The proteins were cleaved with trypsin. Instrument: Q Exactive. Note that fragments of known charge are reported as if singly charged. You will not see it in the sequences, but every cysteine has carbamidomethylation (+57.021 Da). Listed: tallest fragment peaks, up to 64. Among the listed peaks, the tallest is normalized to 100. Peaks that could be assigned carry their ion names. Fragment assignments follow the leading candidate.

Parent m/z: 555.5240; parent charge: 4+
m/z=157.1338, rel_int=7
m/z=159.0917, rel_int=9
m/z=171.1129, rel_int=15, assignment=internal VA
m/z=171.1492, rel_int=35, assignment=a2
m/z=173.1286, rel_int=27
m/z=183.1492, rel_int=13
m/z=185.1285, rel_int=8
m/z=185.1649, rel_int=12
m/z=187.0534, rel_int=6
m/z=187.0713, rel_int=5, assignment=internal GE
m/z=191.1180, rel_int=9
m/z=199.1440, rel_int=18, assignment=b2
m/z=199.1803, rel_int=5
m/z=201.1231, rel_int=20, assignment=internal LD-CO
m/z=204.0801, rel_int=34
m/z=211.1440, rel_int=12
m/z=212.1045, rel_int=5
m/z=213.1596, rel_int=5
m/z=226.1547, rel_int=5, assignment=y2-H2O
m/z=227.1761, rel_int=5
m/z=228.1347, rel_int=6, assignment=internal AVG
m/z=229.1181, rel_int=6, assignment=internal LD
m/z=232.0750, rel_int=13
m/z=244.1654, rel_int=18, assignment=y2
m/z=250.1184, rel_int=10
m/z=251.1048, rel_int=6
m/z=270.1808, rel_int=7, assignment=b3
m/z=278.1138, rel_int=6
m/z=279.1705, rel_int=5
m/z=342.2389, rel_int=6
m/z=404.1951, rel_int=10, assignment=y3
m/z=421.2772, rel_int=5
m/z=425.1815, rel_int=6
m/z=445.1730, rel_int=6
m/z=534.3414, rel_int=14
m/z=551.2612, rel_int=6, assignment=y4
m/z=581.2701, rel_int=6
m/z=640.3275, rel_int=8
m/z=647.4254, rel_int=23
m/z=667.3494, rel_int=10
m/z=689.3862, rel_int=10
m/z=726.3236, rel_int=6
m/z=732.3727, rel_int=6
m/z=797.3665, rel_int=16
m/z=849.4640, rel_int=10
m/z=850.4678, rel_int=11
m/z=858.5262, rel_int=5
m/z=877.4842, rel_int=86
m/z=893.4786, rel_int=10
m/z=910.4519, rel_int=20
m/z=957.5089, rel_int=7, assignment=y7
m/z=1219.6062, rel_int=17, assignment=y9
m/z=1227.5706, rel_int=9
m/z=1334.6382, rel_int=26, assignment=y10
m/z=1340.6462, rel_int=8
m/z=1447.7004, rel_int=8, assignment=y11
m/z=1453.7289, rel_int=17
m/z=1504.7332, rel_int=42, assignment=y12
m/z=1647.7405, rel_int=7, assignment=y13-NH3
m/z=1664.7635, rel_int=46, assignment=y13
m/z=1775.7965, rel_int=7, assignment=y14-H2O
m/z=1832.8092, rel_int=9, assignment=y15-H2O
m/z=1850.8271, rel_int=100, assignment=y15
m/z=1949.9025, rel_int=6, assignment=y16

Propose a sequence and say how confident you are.
VVAVGECGLDFDRLHFCPK (confidence 0.99)

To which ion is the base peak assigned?
The ion observed at m/z 1850.8271 is y15. It represents the last 15 residues (GECGLDFDRLHFCPK), charge 1+.

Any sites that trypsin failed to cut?
No cut occurred after R13, so the count is 1.